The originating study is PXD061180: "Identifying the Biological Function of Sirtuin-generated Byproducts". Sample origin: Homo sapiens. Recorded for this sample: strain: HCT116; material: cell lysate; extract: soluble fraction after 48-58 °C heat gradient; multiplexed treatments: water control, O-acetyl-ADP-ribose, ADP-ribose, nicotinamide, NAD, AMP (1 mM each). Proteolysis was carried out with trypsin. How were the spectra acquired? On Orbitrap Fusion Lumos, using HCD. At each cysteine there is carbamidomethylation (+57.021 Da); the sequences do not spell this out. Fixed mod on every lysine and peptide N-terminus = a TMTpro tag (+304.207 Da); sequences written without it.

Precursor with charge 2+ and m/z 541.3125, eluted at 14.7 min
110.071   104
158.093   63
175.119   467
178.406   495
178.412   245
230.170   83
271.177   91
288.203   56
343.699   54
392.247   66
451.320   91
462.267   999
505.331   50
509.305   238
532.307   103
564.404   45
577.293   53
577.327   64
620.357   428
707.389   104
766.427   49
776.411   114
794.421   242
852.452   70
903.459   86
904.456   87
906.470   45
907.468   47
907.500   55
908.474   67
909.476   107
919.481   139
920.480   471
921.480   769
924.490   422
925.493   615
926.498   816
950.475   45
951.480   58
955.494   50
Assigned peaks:
175.119 → y1
288.203 → y2
462.267 → y4
392.247 → b1
620.357 → b3
707.389 → b4
794.421 → b5
907.500 → b6
158.093 → y1-NH3
271.177 → y2-NH3
776.411 → b5-H2O
766.427 → a5
532.307 → precursor-H2O++
Candidate: SVESSLR
Conf.: good
Modified residues: only the fixed ones | Formula: C39[13C]7H81N11[15N]2O16 | Calculated monoisotopic mass: 1080.6100 Da | Precursor error: +0.4 ppm | Matched intensity: 34% | Bonds covered: 5 of 6 | Protein's organism: Homo sapiens | Residues whose order the peaks leave open: V2-E3